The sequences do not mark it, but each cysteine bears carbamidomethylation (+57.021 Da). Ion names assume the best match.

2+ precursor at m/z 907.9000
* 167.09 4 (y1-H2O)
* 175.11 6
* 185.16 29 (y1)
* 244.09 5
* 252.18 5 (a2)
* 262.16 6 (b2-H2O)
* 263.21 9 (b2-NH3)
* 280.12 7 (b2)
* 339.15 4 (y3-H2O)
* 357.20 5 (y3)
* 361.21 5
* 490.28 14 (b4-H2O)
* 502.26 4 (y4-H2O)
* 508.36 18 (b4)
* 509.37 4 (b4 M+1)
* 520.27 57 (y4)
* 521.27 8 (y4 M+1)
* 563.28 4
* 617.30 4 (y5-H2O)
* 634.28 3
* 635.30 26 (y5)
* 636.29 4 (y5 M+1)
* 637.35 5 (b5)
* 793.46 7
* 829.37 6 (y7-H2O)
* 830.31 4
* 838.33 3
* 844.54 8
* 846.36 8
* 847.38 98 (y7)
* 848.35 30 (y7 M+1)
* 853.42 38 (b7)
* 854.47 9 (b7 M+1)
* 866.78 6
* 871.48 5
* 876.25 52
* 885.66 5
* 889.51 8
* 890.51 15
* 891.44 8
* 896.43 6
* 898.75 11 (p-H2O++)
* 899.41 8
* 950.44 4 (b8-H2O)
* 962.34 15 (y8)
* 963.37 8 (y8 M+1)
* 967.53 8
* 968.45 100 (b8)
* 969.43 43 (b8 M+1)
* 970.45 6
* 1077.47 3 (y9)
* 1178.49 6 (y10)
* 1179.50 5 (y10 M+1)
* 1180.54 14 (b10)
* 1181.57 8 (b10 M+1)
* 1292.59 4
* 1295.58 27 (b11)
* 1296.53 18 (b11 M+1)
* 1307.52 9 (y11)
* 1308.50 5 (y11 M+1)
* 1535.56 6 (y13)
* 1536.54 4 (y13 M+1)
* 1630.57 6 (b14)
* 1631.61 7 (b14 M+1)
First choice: IR(+10)LDETDDPDDYGDR(+10) [0.99]
Mods: a heavy SILAC label on R2 and a heavy SILAC label on R15 | Molecular formula: C61[13C]12H111N13[15N]8O32 | Monoisotopic mass: 1813.7869 Da | Mass error: -0.8 ppm | Matched intensity: 79% | Backbone bonds with an ion: 10 of 14 | Measured neutral mass: 1813.785 Da | Residues the ladder does not order: I1-R2, L3-D4, P9-D10, G13-D14

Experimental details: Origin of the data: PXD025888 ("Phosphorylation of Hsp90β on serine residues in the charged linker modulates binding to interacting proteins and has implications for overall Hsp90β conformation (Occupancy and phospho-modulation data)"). Organism: Homo sapiens. Measured on Orbitrap Fusion. Fragment tolerance: 0.5 m/z.